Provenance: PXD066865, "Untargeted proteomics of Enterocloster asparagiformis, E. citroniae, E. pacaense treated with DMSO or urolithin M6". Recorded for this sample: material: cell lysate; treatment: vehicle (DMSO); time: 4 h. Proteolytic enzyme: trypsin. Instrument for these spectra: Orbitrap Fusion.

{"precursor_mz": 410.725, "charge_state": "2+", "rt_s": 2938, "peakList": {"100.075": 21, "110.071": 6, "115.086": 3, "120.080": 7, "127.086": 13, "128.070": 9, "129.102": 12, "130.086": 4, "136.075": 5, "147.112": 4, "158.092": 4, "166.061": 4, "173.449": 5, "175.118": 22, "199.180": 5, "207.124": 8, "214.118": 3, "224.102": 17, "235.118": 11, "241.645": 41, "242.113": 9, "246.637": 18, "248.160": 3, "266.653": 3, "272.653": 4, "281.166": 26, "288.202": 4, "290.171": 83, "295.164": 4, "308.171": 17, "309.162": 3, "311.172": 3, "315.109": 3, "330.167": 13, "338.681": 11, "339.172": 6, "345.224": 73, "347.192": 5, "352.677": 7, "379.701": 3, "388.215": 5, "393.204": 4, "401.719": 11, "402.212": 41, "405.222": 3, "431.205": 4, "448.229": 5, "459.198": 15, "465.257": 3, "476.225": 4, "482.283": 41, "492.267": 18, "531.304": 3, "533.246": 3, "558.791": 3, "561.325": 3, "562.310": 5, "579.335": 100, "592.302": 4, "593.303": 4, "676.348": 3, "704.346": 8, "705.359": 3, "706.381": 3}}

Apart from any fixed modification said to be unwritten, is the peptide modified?
Yes. The peptide carries the following: formylation on the N-terminus.

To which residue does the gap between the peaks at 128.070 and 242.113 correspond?
Gap 114.043: asparagine (N), residue mass 114.043.

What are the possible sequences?
(+27.99)-VNPHGLR, probability 90%

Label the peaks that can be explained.
175.118 = y1 +R | 288.202 = y2 +L | 345.224 = y3 +G | 482.283 = y4 +H | 241.645 = y4^2 | 579.335 = y5 +P | 290.171 = y5^2 | 347.192 = y6^2 +N | 128.070 = b1 +(+27.99)-V | 242.113 = b2 +N | 476.225 = b4 +PH | 533.246 = b5 +G | 158.092 = y1-NH3 | 465.257 = y4-NH3 | 562.310 = y5-NH3 | 676.348 = y6-NH3 | 338.681 = y6-NH3^2 | 224.102 = b2-H2O | 459.198 = b4-NH3 | 100.075 = a1 | 214.118 = a2 | 311.172 = a3 | 448.229 = a4 | 401.719 = parent-H2O^2 | 402.212 = parent-NH3^2 | 207.124 = internal PH-CO | 235.118 = internal PH | 308.171 = internal HGL | 405.222 = internal PHGL | 110.071 = imm(H)